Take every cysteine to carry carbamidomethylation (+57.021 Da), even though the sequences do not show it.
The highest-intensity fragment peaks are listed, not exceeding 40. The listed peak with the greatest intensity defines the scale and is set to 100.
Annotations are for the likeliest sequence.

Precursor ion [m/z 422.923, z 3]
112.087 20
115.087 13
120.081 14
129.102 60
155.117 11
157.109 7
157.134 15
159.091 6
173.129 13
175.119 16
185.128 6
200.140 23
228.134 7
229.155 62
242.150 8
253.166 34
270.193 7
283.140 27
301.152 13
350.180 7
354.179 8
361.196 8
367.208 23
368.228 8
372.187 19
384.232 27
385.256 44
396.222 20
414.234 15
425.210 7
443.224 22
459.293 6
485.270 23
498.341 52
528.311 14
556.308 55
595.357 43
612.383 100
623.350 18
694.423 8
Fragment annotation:
m/z 229.155: y2 +PL
m/z 385.256: y3 +R
m/z 498.341: y4 +L
m/z 612.383: y5 +N
m/z 301.152: b3 +N(+0.98)GK
m/z 414.234: b4 +I
m/z 485.270: b5 +A
m/z 556.308: b6 +A
m/z 368.228: y3-NH3
m/z 595.357: y5-NH3
m/z 694.423: y6-NH3
m/z 283.140: b3-H2O
m/z 396.222: b4-H2O
m/z 528.311: a6
m/z 157.134: internal-IA-CO
m/z 185.128: internal-IA
m/z 200.140: internal-NL-CO
m/z 228.134: internal-NL
m/z 242.150: internal-AAV
m/z 270.193: internal-LR
m/z 112.087: R-NH3 immonium
Peptide call: N(+0.98)GKIAAVNLRPL (99%)
Monoisotopic mass: 1265.7456 Da
Share of listed intensity explained: 64%
Cleavages seen: 8 of 11
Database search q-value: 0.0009
Protein match: Cold-shock DNA-binding protein family (SAMN04488557_2673, A0A1I7NPY7)
Measured neutral mass: 1265.747 Da
Order taken from the database: N1-K3, P11-L12

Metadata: Sample from Hyphomicrobium sp. MC8b. Sample conditions: strain: MC8b; material: cells; medium: mineral minimal medium; time: exponential phase; genome: PRJEB40967. Digestion enzyme: trypsin. Instrument used: Q Exactive HF.